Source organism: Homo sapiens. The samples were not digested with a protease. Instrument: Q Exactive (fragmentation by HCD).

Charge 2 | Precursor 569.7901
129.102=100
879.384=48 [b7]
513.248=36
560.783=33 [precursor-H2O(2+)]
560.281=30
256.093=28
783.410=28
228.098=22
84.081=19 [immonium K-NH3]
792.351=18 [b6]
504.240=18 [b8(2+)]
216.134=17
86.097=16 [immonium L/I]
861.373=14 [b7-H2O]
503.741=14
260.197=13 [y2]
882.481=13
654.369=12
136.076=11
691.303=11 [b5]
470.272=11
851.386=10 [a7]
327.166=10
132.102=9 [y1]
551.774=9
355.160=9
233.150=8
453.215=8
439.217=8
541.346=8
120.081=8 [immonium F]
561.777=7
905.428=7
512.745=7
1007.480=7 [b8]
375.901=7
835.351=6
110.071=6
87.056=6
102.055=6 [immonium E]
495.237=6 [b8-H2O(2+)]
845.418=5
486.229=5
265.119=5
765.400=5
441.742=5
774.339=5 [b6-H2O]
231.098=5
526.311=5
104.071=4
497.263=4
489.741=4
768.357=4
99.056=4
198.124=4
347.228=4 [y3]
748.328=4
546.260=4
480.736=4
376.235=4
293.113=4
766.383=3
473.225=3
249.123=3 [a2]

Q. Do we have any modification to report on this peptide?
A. None to report.

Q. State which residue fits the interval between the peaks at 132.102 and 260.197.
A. Peak-to-peak difference 128.095; matches lysine (K), residue mass 128.095.

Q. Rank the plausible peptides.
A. FEREETSKL
Match confidence: 0.99
Other contenders: n/a

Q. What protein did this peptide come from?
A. Transcription factor HIVEP2 (HIVEP2, P31629), residues 983 to 991.

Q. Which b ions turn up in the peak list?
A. b5, b6, b7 and b8.

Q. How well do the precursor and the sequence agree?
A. The error is -0.8 ppm relative to the theoretical m/z of 569.7906.